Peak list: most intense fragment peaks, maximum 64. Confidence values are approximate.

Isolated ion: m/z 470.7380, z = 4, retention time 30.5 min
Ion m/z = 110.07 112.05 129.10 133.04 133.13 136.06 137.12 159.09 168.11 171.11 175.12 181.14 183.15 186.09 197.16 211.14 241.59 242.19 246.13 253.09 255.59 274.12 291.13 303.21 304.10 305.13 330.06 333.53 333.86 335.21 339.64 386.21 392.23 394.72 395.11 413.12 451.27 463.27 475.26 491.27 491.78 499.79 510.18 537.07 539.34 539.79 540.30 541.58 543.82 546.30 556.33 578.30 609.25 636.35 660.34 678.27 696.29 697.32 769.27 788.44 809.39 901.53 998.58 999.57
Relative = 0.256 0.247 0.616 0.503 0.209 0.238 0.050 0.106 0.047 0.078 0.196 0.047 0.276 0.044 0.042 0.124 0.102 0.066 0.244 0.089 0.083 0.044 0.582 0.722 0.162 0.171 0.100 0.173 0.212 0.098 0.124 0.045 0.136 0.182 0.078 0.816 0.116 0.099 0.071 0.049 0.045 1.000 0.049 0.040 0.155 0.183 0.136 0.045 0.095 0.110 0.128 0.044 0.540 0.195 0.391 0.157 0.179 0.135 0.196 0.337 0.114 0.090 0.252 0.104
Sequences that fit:
* HDC(+57.02)PVC(+57.02)LPLKNAGDKR (99%)
Mods: carbamidomethylation on C3 and carbamidomethylation on C6; Elemental formula: C78H130N26O24S2; Theoretical neutral mass: 1878.9193 Da; Mass error: +1.9 ppm; Share of listed intensity explained: 64%; Protein match: Histone acetyltransferase p300 (EP300, Q09472); Protein positions: 409-424; Neutral mass: 1878.923 Da; Residues whose order the peaks leave open: H1-D2, G13-D14
Fragment assignments: 110.07: immonium H, 133.04: immonium C(cam), 159.09: y(4)(3+), 175.12: y(1), 183.15: internal LP-CO, 186.09: internal NA, 211.14: internal LP, 242.19: internal LK, 246.13: internal C(+57.02)L-CO, 253.09: b(2), 255.59: b(4)(2+), 274.12: internal C(+57.02)L, 303.21: y(2), 305.13: b(5)(2+), 333.53: y(9)(3+), 333.86: y(9)(3+) 13C, 386.21: y(7)-NH3(2+), 394.72: y(7)(2+), 395.11: b(3)-H2O, 413.12: b(3), 451.27: y(8)(2+), 475.26: y(4), 491.27: y(9)-NH3(2+), 499.79: y(9)(2+), 510.18: b(4), 546.30: y(5), 556.33: y(10)(2+), 609.25: b(5), 636.35: y(11)(2+), 660.34: y(6), 769.27: b(6), 788.44: y(7), 901.53: y(8), 998.58: y(9)

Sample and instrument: Sampled organism(s): Homo sapiens. Sample details: extract: whole proteome; method: triplex SILAC (light/medium/heavy), basic reversed-phase fractionation, Q Exactive; silac mix: light DMSO, medium lenalidomide 1 uM, heavy lenalidomide 10 uM; fraction: 03. The peptides come from proteins digested with trypsin. Ion dissociation was performed by HCD.